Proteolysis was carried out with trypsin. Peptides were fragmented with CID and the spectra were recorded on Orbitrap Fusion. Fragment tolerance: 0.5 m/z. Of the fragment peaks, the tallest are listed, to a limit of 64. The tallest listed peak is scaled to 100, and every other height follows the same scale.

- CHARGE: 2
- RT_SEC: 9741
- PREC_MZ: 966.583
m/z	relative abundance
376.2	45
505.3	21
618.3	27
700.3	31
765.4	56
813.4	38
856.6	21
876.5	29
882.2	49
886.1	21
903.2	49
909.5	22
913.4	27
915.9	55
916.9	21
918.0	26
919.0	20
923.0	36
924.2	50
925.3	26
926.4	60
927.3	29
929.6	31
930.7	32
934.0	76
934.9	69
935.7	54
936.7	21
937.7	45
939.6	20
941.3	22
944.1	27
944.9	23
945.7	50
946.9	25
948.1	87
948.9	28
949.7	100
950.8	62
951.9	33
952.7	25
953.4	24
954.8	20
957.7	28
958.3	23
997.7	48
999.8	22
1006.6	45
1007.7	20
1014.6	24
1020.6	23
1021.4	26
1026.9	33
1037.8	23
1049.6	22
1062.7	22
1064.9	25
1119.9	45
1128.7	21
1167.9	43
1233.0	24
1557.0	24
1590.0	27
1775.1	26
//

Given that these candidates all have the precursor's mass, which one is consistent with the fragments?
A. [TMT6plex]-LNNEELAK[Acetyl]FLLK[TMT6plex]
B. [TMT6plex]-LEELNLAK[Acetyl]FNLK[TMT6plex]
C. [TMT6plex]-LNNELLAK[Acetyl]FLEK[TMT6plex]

Answer: C ([TMT6plex]-LNNELLAK[Acetyl]FLEK[TMT6plex]). In terms of matched b and y ions, the counts are 5 for A, 4 for B and 15 for C.

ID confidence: 99%
Annotated peaks: 376.2 y1 | 505.3 y2 | 618.3 y3 | 700.3 b4 | 765.4 y4 | 813.4 b5 | 909.5 b6-NH3 | 926.4 b6 | 927.3 b6 iso1 | 957.7 parent-H2O^2+ | 997.7 b7 | 1006.6 y6 | 1007.7 y6 iso1 | 1119.9 y7 | 1167.9 b8 | 1233.0 y8 | 1557.0 b11 | 1590.0 y11